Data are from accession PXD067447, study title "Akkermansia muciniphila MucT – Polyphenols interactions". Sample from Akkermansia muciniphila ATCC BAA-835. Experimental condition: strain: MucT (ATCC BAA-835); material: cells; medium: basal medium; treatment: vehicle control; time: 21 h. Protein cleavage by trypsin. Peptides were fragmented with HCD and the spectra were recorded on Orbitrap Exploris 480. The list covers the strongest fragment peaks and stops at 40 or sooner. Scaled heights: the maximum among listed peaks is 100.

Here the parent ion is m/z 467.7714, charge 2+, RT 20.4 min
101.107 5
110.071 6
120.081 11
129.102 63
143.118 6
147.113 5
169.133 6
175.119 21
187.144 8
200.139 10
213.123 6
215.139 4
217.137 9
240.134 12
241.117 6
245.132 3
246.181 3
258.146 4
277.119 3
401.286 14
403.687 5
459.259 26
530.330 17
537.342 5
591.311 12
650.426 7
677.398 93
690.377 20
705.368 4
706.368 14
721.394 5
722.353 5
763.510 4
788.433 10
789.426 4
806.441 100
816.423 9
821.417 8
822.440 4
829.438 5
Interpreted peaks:
  175.119 y1
  401.286 y3
  530.330 y4
  677.398 y5
  806.441 y6
  258.146 b2
  788.433 y6-H2O
  240.134 b2-H2O
  241.117 b2-NH3
  101.107 a1
  459.259 p-NH3 2+
  277.119 internal EF
  120.081 imm(F)
Hits:
  KEFELIR, 0.99
Molecular formula: C43H71N11O12
Backbone bonds with an ion: 5 of 6
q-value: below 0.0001
Measured neutral mass: 933.528 Da
Order not shown by the fragments: none